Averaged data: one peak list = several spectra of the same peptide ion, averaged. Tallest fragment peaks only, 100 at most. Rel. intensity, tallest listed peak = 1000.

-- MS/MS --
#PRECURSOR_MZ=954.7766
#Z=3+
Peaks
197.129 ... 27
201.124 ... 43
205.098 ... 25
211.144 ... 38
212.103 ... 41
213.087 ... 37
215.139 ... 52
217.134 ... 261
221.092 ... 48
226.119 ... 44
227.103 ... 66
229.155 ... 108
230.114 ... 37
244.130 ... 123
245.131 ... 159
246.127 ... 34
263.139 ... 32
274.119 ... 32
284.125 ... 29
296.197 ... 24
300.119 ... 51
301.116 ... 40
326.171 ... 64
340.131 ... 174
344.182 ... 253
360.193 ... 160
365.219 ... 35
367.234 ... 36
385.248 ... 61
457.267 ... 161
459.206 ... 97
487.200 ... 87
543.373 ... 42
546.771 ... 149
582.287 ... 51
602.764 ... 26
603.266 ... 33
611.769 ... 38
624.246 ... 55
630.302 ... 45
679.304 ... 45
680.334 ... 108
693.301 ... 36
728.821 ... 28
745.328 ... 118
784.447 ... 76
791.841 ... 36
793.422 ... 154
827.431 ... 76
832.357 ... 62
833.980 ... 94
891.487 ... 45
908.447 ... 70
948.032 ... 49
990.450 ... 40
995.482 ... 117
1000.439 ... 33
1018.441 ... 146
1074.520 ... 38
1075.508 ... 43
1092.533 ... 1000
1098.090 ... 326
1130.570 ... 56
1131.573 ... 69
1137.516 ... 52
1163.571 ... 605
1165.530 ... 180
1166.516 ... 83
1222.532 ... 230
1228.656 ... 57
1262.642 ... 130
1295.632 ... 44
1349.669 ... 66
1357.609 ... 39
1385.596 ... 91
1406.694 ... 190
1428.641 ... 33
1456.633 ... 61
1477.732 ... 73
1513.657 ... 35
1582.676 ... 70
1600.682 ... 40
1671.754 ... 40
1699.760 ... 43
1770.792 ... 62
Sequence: MRNDIDSWFGYAGSVAPSDIYNLDR
P(correct): 0.99
Close rivals: none close
Elemental formula: C126H184N34O41S
Calculated mass: 2861.3079 Da
Bonds covered: 15 of 24
Order not fixed by the main ion series: M1-I5, F9-G10, Y21-R25
Marked peaks: 205.098 = FG internal | 221.092 = GY internal | 226.119 = GSV-H2O internal | 244.130 = GSV internal | 246.127 = SW-CO internal | 274.119 = SW internal | 300.119 = PSD internal | 546.771 = y(9)²⁺ | 582.287 = y(10)²⁺ | 602.764 = b(10)-H2O²⁺ | 603.266 = b(10)-H2O²⁺ 13C | 611.769 = b(10)²⁺ | 630.302 = b(5) | 680.334 = y(5) | 693.301 = b(11)²⁺ | 728.821 = b(12)²⁺ | 745.328 = b(6) | 791.841 = b(14)-H2O²⁺ | 793.422 = y(6) | 832.357 = b(7) | 908.447 = y(7) | 990.450 = a(8) | 995.482 = y(8) | 1000.439 = b(8)-H2O | 1018.441 = b(8) | 1074.520 = y(9)-H2O | 1075.508 = y(9)-NH3 | 1092.533 = y(9) | 1163.571 = y(10) | 1222.532 = b(10) | 1262.642 = y(11) | 1349.669 = y(12) | 1357.609 = a(11) | 1385.596 = b(11) | 1406.694 = y(13) | 1428.641 = a(12) | 1456.633 = b(12) | 1477.732 = y(14) | 1513.657 = b(13) | 1582.676 = b(14)-H2O | 1600.682 = b(14) | 1671.754 = a(15) | 1699.760 = b(15) | 1770.792 = b(16)

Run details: Derived from Escherichia coli. Fragment ions were generated by HCD.